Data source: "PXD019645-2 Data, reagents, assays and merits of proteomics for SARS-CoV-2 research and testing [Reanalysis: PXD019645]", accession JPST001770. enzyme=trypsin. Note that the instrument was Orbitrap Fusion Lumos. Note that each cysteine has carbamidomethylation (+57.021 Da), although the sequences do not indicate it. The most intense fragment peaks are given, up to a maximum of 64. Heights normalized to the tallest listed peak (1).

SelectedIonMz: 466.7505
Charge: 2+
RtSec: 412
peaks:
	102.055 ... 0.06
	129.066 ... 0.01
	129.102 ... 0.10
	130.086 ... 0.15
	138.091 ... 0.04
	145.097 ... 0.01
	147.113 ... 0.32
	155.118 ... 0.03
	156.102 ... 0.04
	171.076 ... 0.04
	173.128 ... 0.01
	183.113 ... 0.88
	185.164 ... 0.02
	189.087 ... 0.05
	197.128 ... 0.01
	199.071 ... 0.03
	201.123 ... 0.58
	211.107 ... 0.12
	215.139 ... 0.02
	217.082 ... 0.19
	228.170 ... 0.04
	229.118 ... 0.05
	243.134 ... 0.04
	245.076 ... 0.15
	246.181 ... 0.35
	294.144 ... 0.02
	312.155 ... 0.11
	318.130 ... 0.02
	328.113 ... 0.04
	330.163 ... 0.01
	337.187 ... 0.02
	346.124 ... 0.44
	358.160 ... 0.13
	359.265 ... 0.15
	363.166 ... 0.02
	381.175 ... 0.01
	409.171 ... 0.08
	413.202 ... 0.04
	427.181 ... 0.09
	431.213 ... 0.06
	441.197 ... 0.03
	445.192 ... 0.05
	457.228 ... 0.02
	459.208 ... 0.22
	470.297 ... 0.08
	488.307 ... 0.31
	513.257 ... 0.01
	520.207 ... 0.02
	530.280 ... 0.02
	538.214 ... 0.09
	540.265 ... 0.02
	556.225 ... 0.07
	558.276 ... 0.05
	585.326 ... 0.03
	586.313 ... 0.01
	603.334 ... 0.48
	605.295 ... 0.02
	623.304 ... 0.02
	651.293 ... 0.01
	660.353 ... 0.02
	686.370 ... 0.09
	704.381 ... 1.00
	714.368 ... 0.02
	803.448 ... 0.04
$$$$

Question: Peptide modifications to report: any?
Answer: No reportable modification.

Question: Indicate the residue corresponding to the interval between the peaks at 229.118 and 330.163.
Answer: Taking the difference yields 101.045, in agreement with threonine (T), residue mass 101.048.

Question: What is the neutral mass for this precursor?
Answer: (m/z − 1.00728) × 2 = 931.486 Da.

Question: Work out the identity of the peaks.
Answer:
| m/z | ion |
|---|---|
| 147.113 | y1 +K |
| 246.181 | y2 +V |
| 359.265 | y3 +I |
| 488.307 | y4 +E |
| 603.334 | y5 +D |
| 704.381 | y6 +T |
| 803.448 | y7 +V |
| 229.118 | b2 +EV |
| 330.163 | b3 +T |
| 445.192 | b4 +D |
| 129.102 | y1-H2O |
| 130.086 | y1-NH3 |
| 228.170 | y2-H2O |
| 470.297 | y4-H2O |
| 585.326 | y5-H2O |
| 586.313 | y5-NH3 |
| 686.370 | y6-H2O |
| 211.107 | b2-H2O |
| 312.155 | b3-H2O |
| 427.181 | b4-H2O |
| 556.225 | b5-H2O |
| 102.055 | a1 |
| 201.123 | a2 |
| 189.087 | int(TD-CO) |
| 199.071 | int(TD-H2O) |
| 215.139 | int(EI-CO) |
| 217.082 | int(TD) |
| 243.134 | int(EI) |
| 245.076 | int(DE) |
| 328.113 | int(TDE-H2O) |
| 346.124 | int(TDE) |
| 358.160 | int(DEI) |
| 457.228 | int(DEIV) |
| 459.208 | int(TDEI) |

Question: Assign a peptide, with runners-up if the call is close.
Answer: EVTDEIVK
Estimated probability: 99%

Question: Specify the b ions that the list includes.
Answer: b2, b3 and b4.

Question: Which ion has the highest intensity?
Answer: Identity of m/z 704.381: y6 - the last 6 residues (TDEIVK), charge 1+.

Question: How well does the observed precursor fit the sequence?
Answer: From the calculated m/z, 466.7504, an error of +0.2 ppm follows.

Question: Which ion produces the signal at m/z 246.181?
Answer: The m/z 246.181 peak is y2, meaning the last 2 residues (VK), charge 1+.